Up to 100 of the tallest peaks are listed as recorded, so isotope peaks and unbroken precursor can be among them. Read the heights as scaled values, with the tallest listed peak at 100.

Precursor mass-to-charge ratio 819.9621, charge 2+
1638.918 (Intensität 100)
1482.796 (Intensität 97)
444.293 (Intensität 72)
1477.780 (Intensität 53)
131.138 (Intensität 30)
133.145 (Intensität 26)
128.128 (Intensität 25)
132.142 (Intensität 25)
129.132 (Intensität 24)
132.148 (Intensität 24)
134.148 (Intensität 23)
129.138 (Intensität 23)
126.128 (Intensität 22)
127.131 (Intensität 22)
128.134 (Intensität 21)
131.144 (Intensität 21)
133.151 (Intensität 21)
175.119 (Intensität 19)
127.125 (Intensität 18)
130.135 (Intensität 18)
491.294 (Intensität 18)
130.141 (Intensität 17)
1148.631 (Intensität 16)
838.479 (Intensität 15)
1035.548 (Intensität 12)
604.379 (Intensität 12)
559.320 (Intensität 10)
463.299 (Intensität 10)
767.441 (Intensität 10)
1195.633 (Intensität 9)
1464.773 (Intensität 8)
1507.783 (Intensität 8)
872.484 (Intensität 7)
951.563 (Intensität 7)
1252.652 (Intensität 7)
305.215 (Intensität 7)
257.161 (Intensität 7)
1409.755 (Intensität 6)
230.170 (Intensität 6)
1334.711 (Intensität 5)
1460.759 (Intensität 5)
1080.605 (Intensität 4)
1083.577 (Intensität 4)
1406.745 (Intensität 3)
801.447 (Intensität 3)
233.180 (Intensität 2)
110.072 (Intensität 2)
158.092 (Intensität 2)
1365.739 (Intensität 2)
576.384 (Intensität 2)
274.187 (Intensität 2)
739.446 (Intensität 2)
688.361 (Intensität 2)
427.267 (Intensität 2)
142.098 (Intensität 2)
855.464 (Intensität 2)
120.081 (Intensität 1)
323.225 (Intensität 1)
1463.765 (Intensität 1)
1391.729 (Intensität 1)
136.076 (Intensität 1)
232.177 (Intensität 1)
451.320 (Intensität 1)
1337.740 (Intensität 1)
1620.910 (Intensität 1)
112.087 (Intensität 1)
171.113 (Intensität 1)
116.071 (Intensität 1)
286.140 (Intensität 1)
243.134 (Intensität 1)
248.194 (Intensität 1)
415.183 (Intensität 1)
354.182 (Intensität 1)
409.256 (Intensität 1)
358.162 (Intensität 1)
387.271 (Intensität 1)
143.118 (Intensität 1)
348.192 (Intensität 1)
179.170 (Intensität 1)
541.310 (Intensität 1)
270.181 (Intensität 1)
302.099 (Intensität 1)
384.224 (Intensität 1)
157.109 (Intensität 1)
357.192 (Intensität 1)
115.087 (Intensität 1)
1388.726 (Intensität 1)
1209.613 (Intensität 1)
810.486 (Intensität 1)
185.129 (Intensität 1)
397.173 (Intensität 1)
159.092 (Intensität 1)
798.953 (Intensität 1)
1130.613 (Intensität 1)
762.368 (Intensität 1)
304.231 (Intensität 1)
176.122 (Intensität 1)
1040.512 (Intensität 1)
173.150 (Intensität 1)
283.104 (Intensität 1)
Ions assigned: 175.119 [y(1) +R]; 274.187 [y(2) +V]; 387.271 [y(3) +I]; 444.293 [y(4) +G]; 559.320 [y(5) +D]; 688.361 [y(6) +E]; 801.447 [y(7) +L]; 872.484 [y(8) +A]; 1035.548 [y(9) +Y]; 1148.631 [y(10) +L]; 491.294 [b(1) +[TMTpro]-W]; 604.379 [b(2) +L]; 767.441 [b(3) +Y]; 838.479 [b(4) +A]; 951.563 [b(5) +L]; 1080.605 [b(6) +E]; 1195.633 [b(7) +D]; 1252.652 [b(8) +G]; 1365.739 [b(9) +I]; 157.109 [y(1)-H2O]; 158.092 [y(1)-NH3]; 257.161 [y(2)-NH3]; 427.267 [y(4)-NH3]; 541.310 [y(5)-H2O]; 855.464 [y(8)-NH3]; 1130.613 [y(10)-H2O]; 463.299 [a(1)]; 576.384 [a(2)]; 739.446 [a(3)]; 810.486 [a(4)]; 1337.740 [a(9)]; 1638.918 [parent]; 143.118 [int GI-CO]; 171.113 [int GI]; 185.129 [int AL]; 243.134 [int LE]; 270.181 [int GIV]; 286.140 [int DGI]; 302.099 [int EDG]; 348.192 [int LYA]; 358.162 [int LED]; 415.183 [int LEDG]; 112.087 [Imm-R-NH3]; 136.076 [Imm-Y]; 159.092 [Imm-W]; 305.215 [whole tag]; 126.128 [reporter]; 127.125 [reporter]; 127.131 [reporter]; 128.128 [reporter]; 128.134 [reporter]; 129.132 [reporter]; 129.138 [reporter]; 130.135 [reporter]; 130.141 [reporter]; 131.138 [reporter]; 131.144 [reporter]; 132.142 [reporter]; 132.148 [reporter]; 133.145 [reporter]; 133.151 [reporter]; 134.148 [reporter]; 176.122 [y(1) M+1]
Possible identities: {"[TMTpro]-WLYALEDGIVR": "near certain"}
Modifications: a TMTpro tag on the N-terminus | Formula: C71[13C]7H120N16[15N]2O20 | Theoretical neutral mass: 1637.9102 Da | Precursor error: -0.3 ppm | Share of listed intensity explained: 77% | Source protein: Large ribosomal subunit protein bL27m (MRPL27, A0A9F2R2H5) | Protein positions: 90-100 | Species: Python bivittatus

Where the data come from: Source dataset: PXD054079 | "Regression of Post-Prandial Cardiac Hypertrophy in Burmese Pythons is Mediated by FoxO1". Organism of origin: Python bivittatus. Sample details: material: heart ventricle tissue; mixed: pooled feeding timepoints (TMT multiplex). Digested with trypsin. The experiment used Q Exactive HF-X as its mass spectrometer. Charge deconvolution was applied to those fragments whose charge was readable.